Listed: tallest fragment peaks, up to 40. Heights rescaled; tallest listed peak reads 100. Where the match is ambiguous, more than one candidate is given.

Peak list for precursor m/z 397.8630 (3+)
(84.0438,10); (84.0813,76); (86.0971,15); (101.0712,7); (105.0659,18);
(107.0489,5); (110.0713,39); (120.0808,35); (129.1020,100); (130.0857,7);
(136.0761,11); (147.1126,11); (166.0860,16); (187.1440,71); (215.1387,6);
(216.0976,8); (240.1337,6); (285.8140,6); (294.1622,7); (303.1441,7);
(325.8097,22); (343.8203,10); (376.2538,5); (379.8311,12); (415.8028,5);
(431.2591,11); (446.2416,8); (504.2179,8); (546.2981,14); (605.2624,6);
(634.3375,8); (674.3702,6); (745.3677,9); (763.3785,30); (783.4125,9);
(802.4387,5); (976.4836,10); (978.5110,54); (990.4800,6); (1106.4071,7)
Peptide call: SQKKDTSNHF
Conf.: 99%
PTMs: none
Molecular formula: C50H78N16O18
Precursor error: -0.7 ppm
Cleavages seen: 5 of 9
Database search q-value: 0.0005
Species: Homo sapiens
Peaks accounted for: Imm-Q-NH3 = 84.0438, Imm-K-NH3 = 84.0813, Imm-Q = 101.0712, Imm-H = 110.0713, Imm-F = 120.0808, y1 = 166.0860, b2 = 216.0976, b5(2+) = 294.1622, y2 = 303.1441, y4 = 504.2179, y5 = 605.2624, y8 = 976.4836

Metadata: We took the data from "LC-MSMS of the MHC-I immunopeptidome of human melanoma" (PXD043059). Source species: Homo sapiens. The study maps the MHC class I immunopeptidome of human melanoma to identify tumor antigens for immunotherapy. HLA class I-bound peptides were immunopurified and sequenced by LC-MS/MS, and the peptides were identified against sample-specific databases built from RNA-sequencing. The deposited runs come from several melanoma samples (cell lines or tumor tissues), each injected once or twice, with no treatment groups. Recorded for this sample: extract: MHC class I immunoprecipitated peptides. Enzyme field: none; sample not digested. The measurements were made on orbitrap.